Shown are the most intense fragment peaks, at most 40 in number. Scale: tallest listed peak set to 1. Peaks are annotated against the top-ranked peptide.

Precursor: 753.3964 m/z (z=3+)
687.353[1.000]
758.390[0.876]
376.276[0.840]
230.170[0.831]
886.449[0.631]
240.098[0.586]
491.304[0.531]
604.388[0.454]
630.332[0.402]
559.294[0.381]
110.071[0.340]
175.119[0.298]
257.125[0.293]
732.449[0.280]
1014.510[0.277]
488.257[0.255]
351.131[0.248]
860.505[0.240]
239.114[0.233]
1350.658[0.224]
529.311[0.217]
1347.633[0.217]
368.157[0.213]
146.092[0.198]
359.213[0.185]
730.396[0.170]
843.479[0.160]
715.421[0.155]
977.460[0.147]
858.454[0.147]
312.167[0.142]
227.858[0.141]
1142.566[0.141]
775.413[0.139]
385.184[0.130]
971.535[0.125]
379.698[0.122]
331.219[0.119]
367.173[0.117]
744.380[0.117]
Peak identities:
tag ion: 230.17
internal-QQ: 257.13
a1: 331.22
b1: 359.21
y1: 376.28
internal-QQQ: 385.18
b2: 488.26
y2: 491.30
b3: 559.29
y3: 604.39
b4: 630.33
b5: 687.35
y4-NH3: 715.42
a6: 730.40
y4: 732.45
b6: 758.39
y5-NH3: 843.48
a7: 858.45
y5: 860.51
b7: 886.45
y6-NH3: 971.54
b8: 1014.51
b9: 1142.57
ID: [+229.1629]-EEAAGAQQQQQQQLDK[+229.1629] (prob. 0.99)
PTMs: a TMT 6/10/11-plex tag on the N-terminus and a TMT 6/10/11-plex tag on K16
Formula: C88[13C]8H158N26[15N]2O34
Theoretical neutral mass: 2257.1704 Da
Error: -1.4 ppm
Protein's organism: Drosophila melanogaster
Measured neutral mass: 2257.167 Da
Order not shown by the fragments: none

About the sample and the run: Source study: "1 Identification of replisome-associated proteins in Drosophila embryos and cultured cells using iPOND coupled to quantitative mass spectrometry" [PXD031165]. The sample derives from Drosophila melanogaster. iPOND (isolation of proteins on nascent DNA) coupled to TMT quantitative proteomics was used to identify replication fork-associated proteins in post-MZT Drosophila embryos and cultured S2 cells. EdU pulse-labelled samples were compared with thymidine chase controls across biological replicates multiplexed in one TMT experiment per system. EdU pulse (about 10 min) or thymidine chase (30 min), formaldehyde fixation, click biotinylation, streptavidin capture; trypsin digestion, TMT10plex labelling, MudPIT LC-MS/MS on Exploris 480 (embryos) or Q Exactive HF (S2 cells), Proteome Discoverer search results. Recorded for this sample: extract: iPOND streptavidin pull-down of EdU-labelled nascent chromatin; multiplexed conditions: EdU pulse and thymidine chase replicates. Digestion of the proteins employed trypsin. Precursors were fragmented using HCD.